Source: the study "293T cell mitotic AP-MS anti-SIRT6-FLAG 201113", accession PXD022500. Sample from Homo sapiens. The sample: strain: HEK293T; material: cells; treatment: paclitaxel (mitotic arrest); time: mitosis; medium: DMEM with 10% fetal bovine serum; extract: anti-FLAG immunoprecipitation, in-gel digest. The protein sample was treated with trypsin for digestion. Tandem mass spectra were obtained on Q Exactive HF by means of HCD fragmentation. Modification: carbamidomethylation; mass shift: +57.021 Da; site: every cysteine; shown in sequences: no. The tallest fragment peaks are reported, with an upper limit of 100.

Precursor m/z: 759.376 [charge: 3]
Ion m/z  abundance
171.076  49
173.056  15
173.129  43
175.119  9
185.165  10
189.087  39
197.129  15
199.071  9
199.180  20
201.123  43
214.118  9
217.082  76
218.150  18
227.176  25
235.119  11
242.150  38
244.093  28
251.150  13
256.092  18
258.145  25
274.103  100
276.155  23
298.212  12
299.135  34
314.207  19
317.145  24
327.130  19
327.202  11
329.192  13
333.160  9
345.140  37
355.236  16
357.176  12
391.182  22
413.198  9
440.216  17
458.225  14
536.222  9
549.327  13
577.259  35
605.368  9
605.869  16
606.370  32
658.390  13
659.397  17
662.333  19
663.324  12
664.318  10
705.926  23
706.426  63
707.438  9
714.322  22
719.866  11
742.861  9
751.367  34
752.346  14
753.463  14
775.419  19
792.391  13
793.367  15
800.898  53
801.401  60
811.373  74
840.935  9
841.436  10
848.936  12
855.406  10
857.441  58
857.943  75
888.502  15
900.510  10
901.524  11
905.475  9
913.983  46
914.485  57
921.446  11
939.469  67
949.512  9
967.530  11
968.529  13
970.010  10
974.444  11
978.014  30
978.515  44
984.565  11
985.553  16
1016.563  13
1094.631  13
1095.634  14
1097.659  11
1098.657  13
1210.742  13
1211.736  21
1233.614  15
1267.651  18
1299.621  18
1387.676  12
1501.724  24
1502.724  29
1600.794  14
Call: unknown